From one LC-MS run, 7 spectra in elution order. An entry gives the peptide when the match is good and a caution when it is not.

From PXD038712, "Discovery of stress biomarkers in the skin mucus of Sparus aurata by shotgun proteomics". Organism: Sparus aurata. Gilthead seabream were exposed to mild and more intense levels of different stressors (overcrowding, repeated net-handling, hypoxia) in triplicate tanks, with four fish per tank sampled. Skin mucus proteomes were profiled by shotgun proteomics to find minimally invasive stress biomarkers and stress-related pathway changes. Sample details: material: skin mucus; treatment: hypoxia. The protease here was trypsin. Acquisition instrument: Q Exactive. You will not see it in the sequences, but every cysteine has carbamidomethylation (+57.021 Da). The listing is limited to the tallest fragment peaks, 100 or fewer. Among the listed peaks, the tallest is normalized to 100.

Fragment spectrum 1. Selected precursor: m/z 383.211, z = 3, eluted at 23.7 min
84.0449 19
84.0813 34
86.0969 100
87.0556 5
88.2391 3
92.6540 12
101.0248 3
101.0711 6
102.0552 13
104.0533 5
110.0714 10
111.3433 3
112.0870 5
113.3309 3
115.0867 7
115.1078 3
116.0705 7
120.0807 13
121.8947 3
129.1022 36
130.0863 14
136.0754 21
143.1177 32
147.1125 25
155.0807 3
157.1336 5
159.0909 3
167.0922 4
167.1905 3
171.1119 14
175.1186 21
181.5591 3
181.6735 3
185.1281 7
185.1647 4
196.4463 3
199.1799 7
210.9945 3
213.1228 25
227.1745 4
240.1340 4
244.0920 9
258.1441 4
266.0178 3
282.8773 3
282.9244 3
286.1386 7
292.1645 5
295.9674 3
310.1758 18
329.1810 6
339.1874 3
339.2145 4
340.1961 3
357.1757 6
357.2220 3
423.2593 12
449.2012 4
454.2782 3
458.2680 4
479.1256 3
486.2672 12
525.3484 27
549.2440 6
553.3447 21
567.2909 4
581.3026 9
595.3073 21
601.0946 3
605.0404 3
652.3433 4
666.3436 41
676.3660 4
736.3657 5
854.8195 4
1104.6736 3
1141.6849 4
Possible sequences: none found

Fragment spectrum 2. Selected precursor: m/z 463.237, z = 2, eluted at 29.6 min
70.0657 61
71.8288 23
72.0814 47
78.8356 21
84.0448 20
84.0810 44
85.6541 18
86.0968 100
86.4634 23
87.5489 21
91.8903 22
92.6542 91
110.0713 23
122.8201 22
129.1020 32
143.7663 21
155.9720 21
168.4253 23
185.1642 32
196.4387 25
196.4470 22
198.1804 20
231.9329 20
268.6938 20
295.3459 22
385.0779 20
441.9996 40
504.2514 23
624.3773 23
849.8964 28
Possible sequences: unknown

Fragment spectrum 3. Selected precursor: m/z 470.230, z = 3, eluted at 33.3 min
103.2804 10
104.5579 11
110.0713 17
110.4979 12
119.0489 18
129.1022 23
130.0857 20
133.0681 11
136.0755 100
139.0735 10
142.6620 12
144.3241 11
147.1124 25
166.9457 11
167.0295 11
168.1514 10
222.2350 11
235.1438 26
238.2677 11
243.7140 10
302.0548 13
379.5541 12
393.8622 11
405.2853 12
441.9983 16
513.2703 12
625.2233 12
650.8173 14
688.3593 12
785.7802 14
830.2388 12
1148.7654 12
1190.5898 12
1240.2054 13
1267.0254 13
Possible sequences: no reliable match

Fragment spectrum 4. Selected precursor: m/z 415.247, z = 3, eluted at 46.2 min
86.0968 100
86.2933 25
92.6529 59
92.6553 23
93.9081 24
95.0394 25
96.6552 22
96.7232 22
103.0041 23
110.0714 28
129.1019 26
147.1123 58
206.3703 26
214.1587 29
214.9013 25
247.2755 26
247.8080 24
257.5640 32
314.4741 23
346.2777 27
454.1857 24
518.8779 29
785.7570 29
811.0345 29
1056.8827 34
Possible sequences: none found

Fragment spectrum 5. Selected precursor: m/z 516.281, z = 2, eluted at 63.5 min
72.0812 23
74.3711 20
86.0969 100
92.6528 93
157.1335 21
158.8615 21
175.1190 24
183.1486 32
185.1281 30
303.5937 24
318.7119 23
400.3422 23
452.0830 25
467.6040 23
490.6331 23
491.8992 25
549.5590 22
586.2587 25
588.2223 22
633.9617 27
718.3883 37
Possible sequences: not identified

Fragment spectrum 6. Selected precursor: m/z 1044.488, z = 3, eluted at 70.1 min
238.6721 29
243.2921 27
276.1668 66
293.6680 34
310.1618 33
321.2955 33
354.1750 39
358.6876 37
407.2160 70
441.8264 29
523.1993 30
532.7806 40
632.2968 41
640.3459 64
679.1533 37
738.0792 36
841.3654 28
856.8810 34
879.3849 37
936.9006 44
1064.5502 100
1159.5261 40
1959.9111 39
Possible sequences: not identified

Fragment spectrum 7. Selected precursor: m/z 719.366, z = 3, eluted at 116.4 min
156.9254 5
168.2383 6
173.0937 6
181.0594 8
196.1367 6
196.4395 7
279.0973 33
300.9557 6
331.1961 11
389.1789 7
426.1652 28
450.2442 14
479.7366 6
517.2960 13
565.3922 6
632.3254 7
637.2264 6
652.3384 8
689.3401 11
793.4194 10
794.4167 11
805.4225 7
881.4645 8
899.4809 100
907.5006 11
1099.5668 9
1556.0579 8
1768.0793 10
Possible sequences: not identified